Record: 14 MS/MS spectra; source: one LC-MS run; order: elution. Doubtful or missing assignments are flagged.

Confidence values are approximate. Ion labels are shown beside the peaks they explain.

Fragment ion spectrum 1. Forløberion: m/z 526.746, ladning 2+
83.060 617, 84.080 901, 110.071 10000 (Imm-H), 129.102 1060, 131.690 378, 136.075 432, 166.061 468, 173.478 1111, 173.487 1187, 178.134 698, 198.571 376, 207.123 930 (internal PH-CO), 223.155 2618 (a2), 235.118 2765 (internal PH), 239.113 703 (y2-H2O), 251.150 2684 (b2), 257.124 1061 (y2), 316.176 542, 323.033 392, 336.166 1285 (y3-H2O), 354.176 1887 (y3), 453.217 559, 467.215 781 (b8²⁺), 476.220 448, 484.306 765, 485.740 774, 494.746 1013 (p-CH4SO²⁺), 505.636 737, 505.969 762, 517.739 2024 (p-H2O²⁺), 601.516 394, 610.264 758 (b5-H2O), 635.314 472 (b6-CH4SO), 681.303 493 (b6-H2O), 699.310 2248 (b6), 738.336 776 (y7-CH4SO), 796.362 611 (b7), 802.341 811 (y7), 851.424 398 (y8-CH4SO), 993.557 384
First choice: HLM(+15.99)ETAPHT (prob. 0.90)

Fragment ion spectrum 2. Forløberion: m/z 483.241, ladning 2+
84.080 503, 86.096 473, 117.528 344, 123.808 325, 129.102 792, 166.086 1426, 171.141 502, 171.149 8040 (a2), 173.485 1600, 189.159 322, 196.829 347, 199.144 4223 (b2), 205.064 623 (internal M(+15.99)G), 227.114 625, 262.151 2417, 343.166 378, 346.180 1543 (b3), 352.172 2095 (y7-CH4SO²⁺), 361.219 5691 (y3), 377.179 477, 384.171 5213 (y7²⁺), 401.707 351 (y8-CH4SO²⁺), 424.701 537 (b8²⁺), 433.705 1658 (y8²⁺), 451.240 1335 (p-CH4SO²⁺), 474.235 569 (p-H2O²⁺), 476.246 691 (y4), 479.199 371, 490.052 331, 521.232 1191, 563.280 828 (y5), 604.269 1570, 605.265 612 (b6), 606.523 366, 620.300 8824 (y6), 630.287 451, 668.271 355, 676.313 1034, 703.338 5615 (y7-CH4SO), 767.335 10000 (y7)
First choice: VVM(+15.99)GSDSRV (prob. 0.99)

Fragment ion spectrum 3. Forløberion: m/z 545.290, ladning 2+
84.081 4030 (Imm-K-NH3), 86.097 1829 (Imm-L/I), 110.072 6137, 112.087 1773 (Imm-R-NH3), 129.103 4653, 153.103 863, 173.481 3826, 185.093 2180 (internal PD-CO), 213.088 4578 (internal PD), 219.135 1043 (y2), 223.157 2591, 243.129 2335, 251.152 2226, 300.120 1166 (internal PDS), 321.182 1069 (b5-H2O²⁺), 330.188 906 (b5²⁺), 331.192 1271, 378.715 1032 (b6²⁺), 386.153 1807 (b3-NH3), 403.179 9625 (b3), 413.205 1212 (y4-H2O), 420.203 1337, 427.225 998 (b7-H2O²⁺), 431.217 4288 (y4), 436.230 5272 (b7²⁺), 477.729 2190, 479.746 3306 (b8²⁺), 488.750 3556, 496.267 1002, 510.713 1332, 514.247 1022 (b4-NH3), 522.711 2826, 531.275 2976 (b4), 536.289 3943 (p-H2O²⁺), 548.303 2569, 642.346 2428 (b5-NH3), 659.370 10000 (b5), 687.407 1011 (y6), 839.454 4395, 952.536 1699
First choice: RMDKKPDSL (prob. 0.99)

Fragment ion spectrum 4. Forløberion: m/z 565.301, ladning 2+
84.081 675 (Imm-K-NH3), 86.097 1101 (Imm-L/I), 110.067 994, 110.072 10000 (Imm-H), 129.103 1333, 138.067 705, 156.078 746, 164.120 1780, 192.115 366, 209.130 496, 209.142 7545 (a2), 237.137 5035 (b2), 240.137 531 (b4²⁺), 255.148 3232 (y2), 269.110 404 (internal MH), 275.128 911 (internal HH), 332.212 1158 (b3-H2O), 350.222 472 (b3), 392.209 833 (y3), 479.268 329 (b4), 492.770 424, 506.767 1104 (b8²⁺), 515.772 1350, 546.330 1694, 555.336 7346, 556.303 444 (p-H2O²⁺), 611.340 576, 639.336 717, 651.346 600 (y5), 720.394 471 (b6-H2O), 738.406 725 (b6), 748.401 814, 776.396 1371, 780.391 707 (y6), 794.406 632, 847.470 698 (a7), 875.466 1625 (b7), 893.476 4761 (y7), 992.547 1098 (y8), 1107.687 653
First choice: HVIEKMHHV (prob. 0.99)

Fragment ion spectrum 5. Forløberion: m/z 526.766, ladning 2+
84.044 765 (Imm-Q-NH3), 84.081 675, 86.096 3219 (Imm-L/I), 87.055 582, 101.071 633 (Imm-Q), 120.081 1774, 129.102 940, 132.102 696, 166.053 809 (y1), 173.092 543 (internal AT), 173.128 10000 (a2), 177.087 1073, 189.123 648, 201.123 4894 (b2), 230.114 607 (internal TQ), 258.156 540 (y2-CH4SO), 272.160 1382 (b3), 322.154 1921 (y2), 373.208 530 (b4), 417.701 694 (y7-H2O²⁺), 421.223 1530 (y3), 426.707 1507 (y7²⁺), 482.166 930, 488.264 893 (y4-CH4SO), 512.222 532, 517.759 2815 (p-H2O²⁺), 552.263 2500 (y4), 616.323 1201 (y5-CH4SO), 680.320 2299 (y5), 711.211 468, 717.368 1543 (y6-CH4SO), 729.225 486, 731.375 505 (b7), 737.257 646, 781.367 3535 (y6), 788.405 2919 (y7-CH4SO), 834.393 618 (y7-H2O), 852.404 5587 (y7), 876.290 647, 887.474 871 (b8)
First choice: SLATQMVRM(+15.99) (prob. 0.99)

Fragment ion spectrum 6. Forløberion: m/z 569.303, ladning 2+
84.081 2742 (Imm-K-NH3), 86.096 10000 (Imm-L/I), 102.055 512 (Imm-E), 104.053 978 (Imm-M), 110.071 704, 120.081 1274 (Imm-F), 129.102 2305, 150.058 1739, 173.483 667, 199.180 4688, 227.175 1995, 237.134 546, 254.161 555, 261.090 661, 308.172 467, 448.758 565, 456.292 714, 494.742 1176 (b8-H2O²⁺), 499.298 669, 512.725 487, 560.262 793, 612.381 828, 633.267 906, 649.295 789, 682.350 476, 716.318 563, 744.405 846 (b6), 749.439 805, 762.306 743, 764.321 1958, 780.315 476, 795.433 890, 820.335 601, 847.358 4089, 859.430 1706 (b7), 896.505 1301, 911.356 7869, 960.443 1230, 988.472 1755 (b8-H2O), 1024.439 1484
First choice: KLMKENDFL (prob. 0.80); other (prob. 0.20)
Looks chimeric with: LLM(+15.99)DRVDEM (2+), giving y1 150.06, b2 227.18, y5 649.30, y6 764.32, y7 911.36, y8 1024.44

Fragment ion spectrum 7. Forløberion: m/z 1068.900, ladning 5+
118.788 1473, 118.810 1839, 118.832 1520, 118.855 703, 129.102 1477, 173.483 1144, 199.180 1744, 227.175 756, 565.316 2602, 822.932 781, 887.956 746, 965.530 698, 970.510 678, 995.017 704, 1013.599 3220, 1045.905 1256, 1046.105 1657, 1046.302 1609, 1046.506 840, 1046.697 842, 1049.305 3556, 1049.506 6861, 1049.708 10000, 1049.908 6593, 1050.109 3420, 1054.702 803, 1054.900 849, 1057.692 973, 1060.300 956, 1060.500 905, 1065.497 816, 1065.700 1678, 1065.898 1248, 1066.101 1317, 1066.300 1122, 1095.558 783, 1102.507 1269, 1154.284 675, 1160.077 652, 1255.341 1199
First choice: no confident match

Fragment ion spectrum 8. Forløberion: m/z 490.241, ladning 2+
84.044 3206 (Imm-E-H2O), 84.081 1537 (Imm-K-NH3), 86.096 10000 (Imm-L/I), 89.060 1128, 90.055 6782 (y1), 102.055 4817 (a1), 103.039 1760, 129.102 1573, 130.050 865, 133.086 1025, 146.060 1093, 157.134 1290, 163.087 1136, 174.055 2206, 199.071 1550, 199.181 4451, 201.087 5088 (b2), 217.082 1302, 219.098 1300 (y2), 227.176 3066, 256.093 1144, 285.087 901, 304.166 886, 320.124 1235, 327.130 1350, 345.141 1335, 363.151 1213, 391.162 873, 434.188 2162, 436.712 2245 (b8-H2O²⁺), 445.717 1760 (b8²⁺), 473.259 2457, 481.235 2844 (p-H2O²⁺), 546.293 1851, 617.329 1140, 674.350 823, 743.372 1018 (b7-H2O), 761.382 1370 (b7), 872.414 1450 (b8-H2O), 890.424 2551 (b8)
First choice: EAGDKFIEA (prob. 0.50); other (prob. 0.50)

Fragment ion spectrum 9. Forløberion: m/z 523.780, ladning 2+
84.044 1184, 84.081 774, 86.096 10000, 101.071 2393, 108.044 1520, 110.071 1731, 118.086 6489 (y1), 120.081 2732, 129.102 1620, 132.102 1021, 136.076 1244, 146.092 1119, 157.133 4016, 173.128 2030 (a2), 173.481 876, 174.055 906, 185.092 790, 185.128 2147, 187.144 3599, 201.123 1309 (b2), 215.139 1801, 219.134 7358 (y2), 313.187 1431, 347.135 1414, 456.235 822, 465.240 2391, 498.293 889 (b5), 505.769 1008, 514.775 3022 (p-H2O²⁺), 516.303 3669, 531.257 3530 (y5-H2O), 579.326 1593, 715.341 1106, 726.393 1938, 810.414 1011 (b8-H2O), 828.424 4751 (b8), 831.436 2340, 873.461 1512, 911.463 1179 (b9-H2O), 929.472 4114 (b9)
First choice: TVPTVWGSTV (prob. 0.85); other (prob. 0.15)

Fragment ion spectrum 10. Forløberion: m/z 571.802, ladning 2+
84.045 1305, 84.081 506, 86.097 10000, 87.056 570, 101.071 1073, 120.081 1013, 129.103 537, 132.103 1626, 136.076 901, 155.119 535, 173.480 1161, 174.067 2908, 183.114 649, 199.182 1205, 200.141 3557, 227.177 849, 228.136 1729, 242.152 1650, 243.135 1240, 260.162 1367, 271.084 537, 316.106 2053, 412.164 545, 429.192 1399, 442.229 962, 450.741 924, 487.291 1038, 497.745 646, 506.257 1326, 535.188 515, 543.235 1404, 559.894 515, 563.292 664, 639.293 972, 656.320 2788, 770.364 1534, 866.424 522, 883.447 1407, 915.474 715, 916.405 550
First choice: not identified

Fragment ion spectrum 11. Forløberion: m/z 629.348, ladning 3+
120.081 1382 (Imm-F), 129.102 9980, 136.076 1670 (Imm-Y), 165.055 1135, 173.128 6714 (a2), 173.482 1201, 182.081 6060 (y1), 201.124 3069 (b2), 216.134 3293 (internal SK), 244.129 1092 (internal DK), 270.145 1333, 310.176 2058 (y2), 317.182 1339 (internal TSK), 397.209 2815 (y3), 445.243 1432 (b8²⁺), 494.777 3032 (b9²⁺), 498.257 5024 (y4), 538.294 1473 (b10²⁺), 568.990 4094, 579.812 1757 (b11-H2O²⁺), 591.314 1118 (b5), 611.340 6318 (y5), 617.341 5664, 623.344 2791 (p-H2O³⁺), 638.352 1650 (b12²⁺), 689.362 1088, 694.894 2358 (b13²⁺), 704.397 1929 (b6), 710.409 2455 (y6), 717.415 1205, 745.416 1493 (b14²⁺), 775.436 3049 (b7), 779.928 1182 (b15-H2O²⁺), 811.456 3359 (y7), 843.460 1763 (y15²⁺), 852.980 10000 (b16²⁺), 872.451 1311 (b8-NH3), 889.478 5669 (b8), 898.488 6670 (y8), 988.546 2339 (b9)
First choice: SLDKFLANVSTVLTSKY (prob. 0.99)

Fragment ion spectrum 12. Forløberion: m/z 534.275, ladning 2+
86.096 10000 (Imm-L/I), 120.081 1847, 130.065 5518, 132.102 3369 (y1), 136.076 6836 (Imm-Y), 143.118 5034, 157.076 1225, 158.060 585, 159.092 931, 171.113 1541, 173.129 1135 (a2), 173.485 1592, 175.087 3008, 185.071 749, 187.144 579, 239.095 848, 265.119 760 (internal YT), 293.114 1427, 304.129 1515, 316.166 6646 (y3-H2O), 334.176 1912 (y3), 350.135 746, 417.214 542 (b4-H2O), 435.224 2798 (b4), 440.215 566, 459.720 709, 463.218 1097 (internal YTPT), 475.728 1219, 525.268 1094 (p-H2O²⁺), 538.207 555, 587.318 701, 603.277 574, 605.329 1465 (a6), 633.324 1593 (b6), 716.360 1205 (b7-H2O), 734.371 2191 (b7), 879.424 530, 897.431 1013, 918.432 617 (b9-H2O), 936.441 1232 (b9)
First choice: SLAYTPTCVI (prob. 0.40); AVYTVPSSML (prob. 0.20); other (prob. 0.40)
More than one peptide fits the precursor and some of the fragments.

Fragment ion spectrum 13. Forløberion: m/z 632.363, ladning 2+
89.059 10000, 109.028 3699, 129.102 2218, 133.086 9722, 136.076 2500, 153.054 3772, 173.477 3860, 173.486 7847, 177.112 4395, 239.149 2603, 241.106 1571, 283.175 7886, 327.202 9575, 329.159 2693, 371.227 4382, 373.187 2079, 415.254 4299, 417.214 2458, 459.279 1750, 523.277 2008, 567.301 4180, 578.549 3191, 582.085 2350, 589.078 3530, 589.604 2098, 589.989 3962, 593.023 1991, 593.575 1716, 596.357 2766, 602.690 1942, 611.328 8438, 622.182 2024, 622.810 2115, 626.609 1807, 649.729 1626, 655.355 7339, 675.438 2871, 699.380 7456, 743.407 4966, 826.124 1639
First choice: unidentified

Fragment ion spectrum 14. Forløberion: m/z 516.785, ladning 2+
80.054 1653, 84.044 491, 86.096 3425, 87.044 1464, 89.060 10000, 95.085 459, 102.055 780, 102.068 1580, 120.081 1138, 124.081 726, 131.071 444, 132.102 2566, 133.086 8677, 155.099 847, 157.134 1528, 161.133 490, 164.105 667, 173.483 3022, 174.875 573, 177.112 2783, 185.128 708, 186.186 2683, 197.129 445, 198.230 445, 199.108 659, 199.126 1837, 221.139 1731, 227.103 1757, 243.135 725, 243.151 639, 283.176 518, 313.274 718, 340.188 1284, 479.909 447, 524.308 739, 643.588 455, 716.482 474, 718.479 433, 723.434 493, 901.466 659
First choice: unidentified

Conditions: Origin (species): Homo sapiens. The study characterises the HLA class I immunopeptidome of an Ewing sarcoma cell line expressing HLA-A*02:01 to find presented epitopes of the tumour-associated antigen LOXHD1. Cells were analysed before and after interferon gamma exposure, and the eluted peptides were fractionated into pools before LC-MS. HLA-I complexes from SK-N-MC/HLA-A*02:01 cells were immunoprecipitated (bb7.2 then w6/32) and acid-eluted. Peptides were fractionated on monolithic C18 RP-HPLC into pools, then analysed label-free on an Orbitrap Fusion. Recorded for this sample: run type: fraction series; strain: SK-N-MC expressing HLA-A*02:01; material: cells; health: Ewing sarcoma; treatment: interferon gamma; dose: 100 IU/mL; time: 24 h; extract: HLA class I peptides (bb7.2 immunoprecipitation); fraction: 1. Note that the peptides were measured with no protease digestion. Tandem mass spectra were obtained on Orbitrap Fusion by means of HCD fragmentation.